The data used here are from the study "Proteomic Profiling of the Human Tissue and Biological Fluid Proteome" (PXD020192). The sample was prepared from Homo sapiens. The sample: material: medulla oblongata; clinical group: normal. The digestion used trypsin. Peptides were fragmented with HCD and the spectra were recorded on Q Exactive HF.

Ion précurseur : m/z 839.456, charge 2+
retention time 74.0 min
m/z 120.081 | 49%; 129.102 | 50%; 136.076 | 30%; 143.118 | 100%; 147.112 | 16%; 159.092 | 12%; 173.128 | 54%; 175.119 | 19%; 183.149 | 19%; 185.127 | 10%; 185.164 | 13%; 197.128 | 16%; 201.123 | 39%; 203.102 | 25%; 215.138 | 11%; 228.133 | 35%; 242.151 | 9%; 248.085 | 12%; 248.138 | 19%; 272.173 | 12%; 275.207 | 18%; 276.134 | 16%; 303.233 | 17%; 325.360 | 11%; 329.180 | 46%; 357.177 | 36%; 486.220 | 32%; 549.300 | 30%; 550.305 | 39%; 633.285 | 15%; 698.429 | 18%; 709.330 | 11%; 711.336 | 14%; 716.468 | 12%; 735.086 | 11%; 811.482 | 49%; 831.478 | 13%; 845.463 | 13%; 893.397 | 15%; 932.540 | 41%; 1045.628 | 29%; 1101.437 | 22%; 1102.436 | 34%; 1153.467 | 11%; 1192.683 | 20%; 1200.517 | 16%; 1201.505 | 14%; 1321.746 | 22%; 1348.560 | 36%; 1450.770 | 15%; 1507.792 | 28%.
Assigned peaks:
* 147.112 = y_1
* 275.207 = y_2
* 716.468 = y_6
* 831.478 = y_7
* 932.540 = y_8
* 1045.628 = y_9
* 1192.683 = y_10
* 1321.746 = y_11
* 1450.770 = y_12
* 1507.792 = y_13
* 228.133 = b_2
* 357.177 = b_3
* 486.220 = b_4
* 633.285 = b_5
* 129.102 = y_1-H2O
* 143.118 = a_1
* 329.180 = a_3
* 173.128 = int(LS-CO)
* 197.128 = int(LT-H2O)
* 201.123 = int(LS)
* 215.138 = int(LT)
* 242.151 = int(QL)
* 120.081 = imm F
Interpretation: (+57.02)-IGEEFLTDLSQLKK, probability 0.85; alternatively something unlisted, probability 0.15
Molecular formula: C75H124N18O25; Monoisotopic mass: 1676.8985 Da; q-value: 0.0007; From protein: Glycogen phosphorylase, brain form (PYGB, P11216); Organism: Homo sapiens; Measured neutral mass: 1676.897 Da